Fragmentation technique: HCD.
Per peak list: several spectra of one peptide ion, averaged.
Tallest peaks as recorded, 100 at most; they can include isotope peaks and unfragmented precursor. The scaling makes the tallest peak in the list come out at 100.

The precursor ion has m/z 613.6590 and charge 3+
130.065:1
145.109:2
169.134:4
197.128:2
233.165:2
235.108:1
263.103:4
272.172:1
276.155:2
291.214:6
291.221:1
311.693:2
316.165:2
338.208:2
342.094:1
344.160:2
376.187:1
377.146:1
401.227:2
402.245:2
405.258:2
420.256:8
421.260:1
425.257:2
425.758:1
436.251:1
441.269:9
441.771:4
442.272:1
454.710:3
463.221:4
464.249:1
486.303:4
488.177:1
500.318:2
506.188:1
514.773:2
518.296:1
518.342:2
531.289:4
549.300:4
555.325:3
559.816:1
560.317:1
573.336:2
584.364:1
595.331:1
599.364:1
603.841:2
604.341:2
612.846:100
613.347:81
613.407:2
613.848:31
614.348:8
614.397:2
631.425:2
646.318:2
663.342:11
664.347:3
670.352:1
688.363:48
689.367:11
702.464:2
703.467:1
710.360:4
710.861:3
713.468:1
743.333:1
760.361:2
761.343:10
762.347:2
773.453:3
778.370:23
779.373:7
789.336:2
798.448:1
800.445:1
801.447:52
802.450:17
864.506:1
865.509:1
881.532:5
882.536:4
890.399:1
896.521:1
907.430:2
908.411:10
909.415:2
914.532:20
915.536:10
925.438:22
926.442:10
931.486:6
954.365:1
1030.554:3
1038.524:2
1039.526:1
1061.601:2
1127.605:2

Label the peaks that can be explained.
| m/z | ion |
|---|---|
| 801.447 | b6 |
| 688.363 | b5 |
| 778.370 | y5 |
| 925.438 | y6 |
| 914.532 | b7 |
| 802.450 | b6 13C |
| 689.367 | b5 13C |
| 663.342 | y4 |
| 908.411 | y6-NH3 |
| 761.343 | y5-NH3 |
| 915.536 | b7 13C |
| 926.442 | y6 13C |
| 420.256 | y2 |
| 779.373 | y5 13C |
| 291.214 | y1 |
| 263.103 | internal FD |
| 549.300 | y3 |
| 486.303 | b3 |
| 531.289 | y3-H2O |
| 463.221 | y6++ |
| 664.347 | y4 13C |
| 555.325 | b4-H2O |
| 773.453 | a6 |
| 454.710 | y6-NH3++ |
| 909.415 | y6-NH3 13C |
| 907.430 | y6-H2O |
| 760.361 | y5-H2O |
| 402.245 | y2-H2O |
| 573.336 | b4 |
| 145.109 | whole tag |
| 1038.524 | y7 |
| 762.347 | y5-NH3 13C |
| 646.318 | y4-NH3 |
| 1061.601 | b8 |
| 1039.526 | y7 13C |
| 506.188 | internal FDNE |
| 896.521 | b7-H2O |
| 670.352 | b5-H2O |
| 376.187 | internal LFD |
| 235.108 | internal FD-CO |
| 421.260 | y2 13C |
| 377.146 | internal FDN |

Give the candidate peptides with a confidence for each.
#1 [+144.1021]-LEVSDILFDNEEK[+144.1021], 0.99